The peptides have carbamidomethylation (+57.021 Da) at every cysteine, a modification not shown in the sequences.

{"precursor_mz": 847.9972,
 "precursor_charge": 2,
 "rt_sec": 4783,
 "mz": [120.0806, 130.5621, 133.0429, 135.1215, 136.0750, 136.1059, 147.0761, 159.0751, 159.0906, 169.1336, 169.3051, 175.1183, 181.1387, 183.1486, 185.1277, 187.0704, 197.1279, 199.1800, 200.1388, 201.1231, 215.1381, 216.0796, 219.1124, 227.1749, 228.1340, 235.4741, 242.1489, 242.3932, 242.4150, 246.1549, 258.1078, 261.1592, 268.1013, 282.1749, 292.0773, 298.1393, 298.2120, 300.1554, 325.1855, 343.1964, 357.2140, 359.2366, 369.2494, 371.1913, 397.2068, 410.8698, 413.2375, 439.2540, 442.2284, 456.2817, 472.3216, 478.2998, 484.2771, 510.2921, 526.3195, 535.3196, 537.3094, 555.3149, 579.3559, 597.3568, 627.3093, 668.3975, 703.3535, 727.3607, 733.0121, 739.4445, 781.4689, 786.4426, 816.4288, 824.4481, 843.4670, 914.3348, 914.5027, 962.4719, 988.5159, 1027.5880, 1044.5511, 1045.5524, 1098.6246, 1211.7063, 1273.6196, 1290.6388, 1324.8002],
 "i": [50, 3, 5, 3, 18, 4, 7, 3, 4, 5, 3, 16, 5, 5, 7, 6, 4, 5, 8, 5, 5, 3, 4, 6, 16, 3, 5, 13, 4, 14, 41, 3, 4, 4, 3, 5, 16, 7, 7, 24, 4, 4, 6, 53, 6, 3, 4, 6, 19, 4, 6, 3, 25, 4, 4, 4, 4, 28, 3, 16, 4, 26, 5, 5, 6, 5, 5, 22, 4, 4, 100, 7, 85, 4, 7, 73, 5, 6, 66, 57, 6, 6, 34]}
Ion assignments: 175.12: y1, 246.15: y2, 359.24: y3, 472.32: y4, 786.44: y7, 843.47: y8, 914.50: y9, 1027.59: y10, 1098.62: y11, 1211.71: y12, 1324.80: y13, 187.07: b2, 258.11: b3, 371.19: b4, 484.28: b5, 597.36: b6, 668.40: b7, 781.47: b8, 579.36: b6-H2O, 159.08: a2, 343.20: a4, 456.28: a5, 185.13: int(AI), 199.18: int(II-CO), 227.17: int(II), 242.15: int(IAG), 298.21: int(AII), 300.16: int(DAI), 369.25: int(LAIA), 413.24: int(DAII)
ID: ADAIILAIAGGQELLAR - 99%
Mods: none
Molecular formula: C75H131N21O23
Monoisotopic mass: 1693.9727 Da
Bonds covered: 13 of 16
From protein: Protein transport protein Sec31A (SEC31A, O94979)
Neutral mass: 1693.980 Da
Residues whose order the peaks leave open: A1-D2, G11-E13

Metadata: Sample species: Homo sapiens. Sample conditions: strain: HCA2-hTert; material: primary fibroblasts; genotype: ATG7 knockout; treatment: heavy SILAC labeling (13C6 Arg, 13C6 Lys); time: 6 days of labeling; medium: SILAC MEM with 15% dialyzed FBS; setting: confluent quiescent culture. Dissociation method: HCD.